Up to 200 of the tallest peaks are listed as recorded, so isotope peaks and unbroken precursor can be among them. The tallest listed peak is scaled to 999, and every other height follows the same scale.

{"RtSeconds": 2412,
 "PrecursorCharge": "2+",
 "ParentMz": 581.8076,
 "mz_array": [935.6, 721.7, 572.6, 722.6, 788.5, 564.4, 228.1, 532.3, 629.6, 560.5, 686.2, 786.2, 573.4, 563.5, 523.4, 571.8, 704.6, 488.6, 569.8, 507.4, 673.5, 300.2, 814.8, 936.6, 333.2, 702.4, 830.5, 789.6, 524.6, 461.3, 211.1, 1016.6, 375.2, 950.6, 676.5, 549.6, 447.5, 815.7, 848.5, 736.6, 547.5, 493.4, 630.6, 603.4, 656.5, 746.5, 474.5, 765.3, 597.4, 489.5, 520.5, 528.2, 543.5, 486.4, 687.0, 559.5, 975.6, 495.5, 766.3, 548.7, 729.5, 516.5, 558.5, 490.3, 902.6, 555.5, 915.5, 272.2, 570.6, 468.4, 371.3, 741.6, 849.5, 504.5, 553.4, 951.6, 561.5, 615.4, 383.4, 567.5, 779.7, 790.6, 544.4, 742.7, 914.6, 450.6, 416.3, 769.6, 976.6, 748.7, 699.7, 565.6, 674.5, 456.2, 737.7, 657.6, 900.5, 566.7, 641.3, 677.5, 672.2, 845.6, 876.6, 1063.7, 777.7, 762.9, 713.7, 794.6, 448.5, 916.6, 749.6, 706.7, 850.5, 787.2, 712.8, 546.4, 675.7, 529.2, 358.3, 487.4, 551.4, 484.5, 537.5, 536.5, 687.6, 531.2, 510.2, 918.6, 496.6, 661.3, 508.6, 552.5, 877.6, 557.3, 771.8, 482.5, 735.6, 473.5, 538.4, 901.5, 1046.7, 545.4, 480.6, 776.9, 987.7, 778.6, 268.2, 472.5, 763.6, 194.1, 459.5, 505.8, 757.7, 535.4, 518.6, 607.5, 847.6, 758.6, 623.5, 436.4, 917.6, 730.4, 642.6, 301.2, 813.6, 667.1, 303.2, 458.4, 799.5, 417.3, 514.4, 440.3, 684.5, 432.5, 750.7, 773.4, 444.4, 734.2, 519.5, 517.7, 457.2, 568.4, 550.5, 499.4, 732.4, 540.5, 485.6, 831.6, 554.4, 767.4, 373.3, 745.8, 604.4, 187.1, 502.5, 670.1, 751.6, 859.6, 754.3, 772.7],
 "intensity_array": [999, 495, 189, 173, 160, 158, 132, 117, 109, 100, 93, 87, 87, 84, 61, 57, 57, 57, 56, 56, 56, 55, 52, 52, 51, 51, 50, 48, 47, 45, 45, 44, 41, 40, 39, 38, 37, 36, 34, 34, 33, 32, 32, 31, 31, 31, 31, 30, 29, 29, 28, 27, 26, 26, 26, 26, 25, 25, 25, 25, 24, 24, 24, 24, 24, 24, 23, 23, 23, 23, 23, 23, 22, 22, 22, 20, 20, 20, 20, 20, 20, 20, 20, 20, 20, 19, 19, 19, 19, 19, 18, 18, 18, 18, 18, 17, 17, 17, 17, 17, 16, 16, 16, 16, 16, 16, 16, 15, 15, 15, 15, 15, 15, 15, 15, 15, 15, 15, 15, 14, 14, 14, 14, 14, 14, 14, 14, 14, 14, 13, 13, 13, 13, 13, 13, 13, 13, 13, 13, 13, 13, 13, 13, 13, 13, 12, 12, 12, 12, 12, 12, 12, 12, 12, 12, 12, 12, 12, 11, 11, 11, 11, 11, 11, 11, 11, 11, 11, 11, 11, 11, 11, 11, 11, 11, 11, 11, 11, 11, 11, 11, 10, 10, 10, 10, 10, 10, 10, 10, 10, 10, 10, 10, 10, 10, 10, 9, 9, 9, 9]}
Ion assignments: 333.2 = y3 +GEK, 461.3 = y4 +Q, 560.5 = y5 +V, 673.5 = y6 +I, 788.5 = y7 +D, 935.6 = y8 +F, 532.3 = y9^2 +Q, 228.1 = b2 +VQ, 375.2 = b3 +F, 603.4 = b5 +DI, 702.4 = b6 +V, 830.5 = b7 +Q, 1016.6 = b9 +GE, 211.1 = b2-NH3, 572.6 = precursor-H2O^2, 561.5 = y5 M+1, 604.4 = b5 M+1, 674.5 = y6 M+1, 789.6 = y7 M+1, 831.6 = b7 M+1, 936.6 = y8 M+1
Proposed sequence: VQFDIVQGEK 0.99
Formula: C52H83N13O17
Monoisotopic mass: 1161.6030 Da
Precursor error: -2.0 ppm
Share of listed intensity explained: 33%
Backbone bonds with an ion: 8 of 9
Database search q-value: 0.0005
Neutral mass: 1161.601 Da
Residues the ladder does not order: G8-E9

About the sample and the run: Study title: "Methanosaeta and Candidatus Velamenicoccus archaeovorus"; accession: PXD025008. The protease used was trypsin. Setup: LTQ Orbitrap Velos, CID. The fragment scans are low resolution (about ±0.5 m/z).